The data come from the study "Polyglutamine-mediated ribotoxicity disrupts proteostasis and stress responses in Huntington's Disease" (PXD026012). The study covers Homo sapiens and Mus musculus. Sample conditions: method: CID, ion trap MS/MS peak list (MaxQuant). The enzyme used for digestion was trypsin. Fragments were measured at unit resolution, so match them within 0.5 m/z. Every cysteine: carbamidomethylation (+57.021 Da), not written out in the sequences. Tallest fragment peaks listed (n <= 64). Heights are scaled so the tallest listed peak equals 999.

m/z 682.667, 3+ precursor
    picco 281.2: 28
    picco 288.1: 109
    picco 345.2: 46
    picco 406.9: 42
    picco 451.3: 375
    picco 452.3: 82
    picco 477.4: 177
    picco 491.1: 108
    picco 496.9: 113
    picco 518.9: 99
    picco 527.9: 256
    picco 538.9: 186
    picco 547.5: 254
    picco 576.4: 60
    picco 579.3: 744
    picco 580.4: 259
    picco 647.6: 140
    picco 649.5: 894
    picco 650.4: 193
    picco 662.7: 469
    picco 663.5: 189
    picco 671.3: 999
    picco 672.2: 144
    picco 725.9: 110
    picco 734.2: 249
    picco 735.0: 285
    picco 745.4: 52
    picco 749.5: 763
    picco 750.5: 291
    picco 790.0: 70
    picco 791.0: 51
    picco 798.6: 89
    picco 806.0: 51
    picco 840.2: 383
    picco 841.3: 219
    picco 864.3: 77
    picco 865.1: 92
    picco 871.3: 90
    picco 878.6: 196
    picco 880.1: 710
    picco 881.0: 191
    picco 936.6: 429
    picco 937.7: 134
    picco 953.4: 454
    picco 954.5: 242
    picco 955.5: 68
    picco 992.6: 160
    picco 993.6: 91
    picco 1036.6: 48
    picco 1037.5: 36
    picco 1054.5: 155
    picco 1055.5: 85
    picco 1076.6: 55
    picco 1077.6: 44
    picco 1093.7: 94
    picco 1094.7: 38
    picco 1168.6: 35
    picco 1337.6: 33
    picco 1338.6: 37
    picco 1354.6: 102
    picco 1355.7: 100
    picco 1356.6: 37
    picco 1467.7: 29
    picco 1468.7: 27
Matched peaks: none
Plausible peptides: unassigned